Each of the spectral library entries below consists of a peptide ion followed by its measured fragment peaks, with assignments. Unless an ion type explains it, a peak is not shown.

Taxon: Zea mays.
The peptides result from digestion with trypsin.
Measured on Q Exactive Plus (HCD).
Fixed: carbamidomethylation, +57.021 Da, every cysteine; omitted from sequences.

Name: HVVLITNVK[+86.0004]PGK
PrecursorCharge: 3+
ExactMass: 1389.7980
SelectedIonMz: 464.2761
moz: [110.07,129.10,130.09,147.11,186.12,204.14,209.14,216.10,237.14,283.18,301.19,318.19,336.20,449.29,534.38,562.37,645.41,777.46]
relInt: [30,27,11,16,11,22,18,7,29,6,100,14,32,62,6,17,8,6]
ann: ["immonium H","y(1)-18","y(1)-17","y(1)","y(2)-18","y(2)","a(2)","internal-TN","b(2)","y(3)-18","y(3)","b(3)-18","b(3)","b(4)","a(5)","b(5)","b(6)-18","b(7)"]
ID confidence: 99%

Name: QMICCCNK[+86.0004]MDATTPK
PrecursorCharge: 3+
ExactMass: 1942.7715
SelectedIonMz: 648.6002
moz: [104.05,129.10,130.09,133.04,147.11,226.16,232.11,242.10,244.17,260.11,345.22,373.19,515.21,517.30,533.22,763.37,967.33]
relInt: [12,40,11,32,23,19,11,11,100,16,20,18,11,20,11,46,11]
ann: ["immonium M","y(1)-18","y(1)-17","immonium C(cam)","y(1)","y(2)-18","a(2)","b(2)-18","y(2)","b(2)","y(3)","b(3)","b(4)-18","y(5)","b(4)","y(7)","b(7)"]
ID confidence: 99%